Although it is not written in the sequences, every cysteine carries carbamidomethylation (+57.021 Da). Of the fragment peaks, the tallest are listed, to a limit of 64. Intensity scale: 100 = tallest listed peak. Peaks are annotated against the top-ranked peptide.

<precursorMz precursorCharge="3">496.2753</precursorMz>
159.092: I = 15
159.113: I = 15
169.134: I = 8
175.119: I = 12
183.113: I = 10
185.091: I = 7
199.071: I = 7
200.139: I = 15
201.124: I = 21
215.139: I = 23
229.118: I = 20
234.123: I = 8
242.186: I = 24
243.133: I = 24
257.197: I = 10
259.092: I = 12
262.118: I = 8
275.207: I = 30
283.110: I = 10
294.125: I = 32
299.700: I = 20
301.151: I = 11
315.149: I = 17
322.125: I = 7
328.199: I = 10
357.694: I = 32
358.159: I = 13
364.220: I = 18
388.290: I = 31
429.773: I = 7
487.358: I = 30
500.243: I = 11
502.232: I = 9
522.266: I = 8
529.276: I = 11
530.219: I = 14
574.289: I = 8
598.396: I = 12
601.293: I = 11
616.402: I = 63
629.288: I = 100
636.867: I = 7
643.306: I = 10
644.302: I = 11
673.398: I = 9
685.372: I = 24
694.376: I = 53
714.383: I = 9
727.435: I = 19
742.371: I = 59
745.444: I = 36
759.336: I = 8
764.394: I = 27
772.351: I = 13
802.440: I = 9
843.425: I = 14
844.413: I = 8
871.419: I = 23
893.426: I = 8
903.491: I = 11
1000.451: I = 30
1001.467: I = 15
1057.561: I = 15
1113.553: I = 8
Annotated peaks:
* 275.207 = y2
* 388.290 = y3
* 487.358 = y4
* 616.402 = y5
* 745.444 = y6
* 429.773 = y7++
* 636.867 = y10++
* 694.376 = y11++
* 500.243 = b4
* 629.288 = b5
* 315.149 = b5++
* 742.371 = b6
* 871.419 = b7
* 1000.451 = b8
* 257.197 = y2-H2O
* 598.396 = y5-H2O
* 299.700 = y5-H2O++
* 727.435 = y6-H2O
* 364.220 = y6-H2O++
* 685.372 = y11-H2O++
* 601.293 = a5
* 201.124 = int EV-CO
* 215.139 = int EL-CO
* 229.118 = int EV
* 242.186 = int LK
* 243.133 = int EL
* 259.092 = int EE
* 358.159 = int EEV
* 530.219 = int DREE
Peptide: VDREELEEVLKK
Reliability: high
Chemical formula: C64H111N17O23; Theoretical neutral mass: 1485.8039 Da; Mass error: +0.1 ppm; Bond coverage: 9 of 11; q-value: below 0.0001; From protein: Beta sliding clamp (dnaN, O67725); Measured neutral mass: 1485.804 Da

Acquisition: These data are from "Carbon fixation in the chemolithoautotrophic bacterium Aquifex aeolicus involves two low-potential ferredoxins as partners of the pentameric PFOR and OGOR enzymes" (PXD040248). Organism(s): Aquifex aeolicus. Sample details: strain: VF5; material: cells; medium: SME mineral medium with H2/CO2 and thiosulfate; time: late exponential phase; extract: soluble fraction. Proteins were cut into peptides with trypsin. Fragmentation was carried out by HCD, with Q Exactive as the instrument.